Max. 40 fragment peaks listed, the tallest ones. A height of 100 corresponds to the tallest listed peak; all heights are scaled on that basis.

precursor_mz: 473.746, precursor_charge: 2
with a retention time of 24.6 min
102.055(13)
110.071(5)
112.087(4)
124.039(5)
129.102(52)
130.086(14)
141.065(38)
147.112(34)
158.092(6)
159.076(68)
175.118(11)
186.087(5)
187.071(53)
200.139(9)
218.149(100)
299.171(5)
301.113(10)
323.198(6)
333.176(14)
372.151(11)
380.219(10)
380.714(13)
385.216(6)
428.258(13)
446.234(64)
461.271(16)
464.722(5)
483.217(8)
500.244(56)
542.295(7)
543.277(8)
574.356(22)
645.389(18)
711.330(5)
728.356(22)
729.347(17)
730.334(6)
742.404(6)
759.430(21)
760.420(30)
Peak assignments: 147.112 is y1+ | 218.149 is y2+ | 461.271 is y5+ | 574.356 is y6+ | 729.347 is b7+ | 129.102 is y1-H2O+ | 130.086 is y1-NH3+ | 200.139 is y2-H2O+ | 711.330 is b7-H2O+ | 102.055 is a1+
Call: EDQISGVAK - 0.90
PTMs: none
Theoretical neutral mass: 945.4767 Da
Share of listed intensity explained: 35%
Bond coverage: 4 of 8
Neutral mass: 945.477 Da
Another precursor seems to contribute: GENALKDAK, 2+, precursor 473.25. Ions: 187.071 is b2+ | 301.113 is b3+ | 333.176 is y3+ | 372.151 is b4+ | 645.389 is y6+ | 728.356 is b7+ | 759.430 is y7+

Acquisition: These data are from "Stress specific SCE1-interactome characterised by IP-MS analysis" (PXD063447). Sample origin: Arabidopsis thaliana. Stress-specific interactors of the SUMO E2 enzyme SCE1 were studied by anti-GFP immunoprecipitation from Arabidopsis root cultures under control, salt, mannitol and flg22 treatments. Root lines expressing GFP-tagged VAM3 or SHR served as negative controls for non-specific binding. Recorded for this sample: material: root culture anti-GFP immunoprecipitate; genotype: pMDS1-SHR (GFP negative control line). The protease here was trypsin. These spectra were measured on Q Exactive.